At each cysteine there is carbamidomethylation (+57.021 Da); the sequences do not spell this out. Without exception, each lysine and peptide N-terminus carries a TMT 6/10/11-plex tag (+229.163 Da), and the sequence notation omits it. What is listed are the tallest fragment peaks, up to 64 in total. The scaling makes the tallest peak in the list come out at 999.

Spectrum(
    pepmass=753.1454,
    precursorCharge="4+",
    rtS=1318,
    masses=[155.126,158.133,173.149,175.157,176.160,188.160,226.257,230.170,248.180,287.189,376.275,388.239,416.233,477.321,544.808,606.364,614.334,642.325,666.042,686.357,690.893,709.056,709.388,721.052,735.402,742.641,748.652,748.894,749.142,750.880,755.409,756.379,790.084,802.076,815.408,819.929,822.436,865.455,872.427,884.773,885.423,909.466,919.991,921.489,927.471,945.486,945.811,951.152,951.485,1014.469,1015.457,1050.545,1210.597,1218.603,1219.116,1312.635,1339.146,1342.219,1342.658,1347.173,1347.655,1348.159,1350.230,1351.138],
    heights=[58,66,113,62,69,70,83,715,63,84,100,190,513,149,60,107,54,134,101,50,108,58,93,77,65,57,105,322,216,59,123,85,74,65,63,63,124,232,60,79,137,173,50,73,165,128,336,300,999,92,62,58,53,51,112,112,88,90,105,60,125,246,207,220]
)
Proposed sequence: GEPENEEKEENKSSEETK
Conf.: 99%
Close rivals: nothing close
PTMs: only the fixed ones; Calculated mass: 3008.5597 Da; Precursor mass error: -2.4 ppm; Share of listed intensity explained: 50%; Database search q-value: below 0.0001; Source protein: Heterochromatin protein 1-binding protein 3 (HP1BP3, Q5SSJ5); Organism: Homo sapiens
Annotation:
  376.275 y1
  477.321 y2
  606.364 y3
  735.402 y4
  822.436 y5
  909.466 y6
  690.893 y8^2
  755.409 y9^2
  819.929 y10^2
  666.042 y11^3
  709.056 y12^3
  790.084 y14^3
  865.455 y16^3
  287.189 b1
  416.233 b2
  642.325 b4
  756.379 b5
  885.423 b6
  1014.469 b7
  686.357 b8^2
  750.880 b9^2
  815.408 b10^2
  872.427 b11^2
  802.076 b15^3
  388.239 a2
  614.334 a4
  748.652 precursor-18^4
  748.894 precursor-17^4
  230.170 whole tag
  709.388 y12^3 M+1
  749.142 precursor-17^4 M+1

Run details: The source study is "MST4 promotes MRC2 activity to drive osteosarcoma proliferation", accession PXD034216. Sampled organism(s): Homo sapiens. Experimental condition: strain: SaOS-2; material: osteosarcoma cells; tmt mix: MST4 overexpression and empty vector control, three replicates each. The proteins were cleaved with trypsin. Recorded with HCD fragmentation (instrument: Orbitrap Fusion).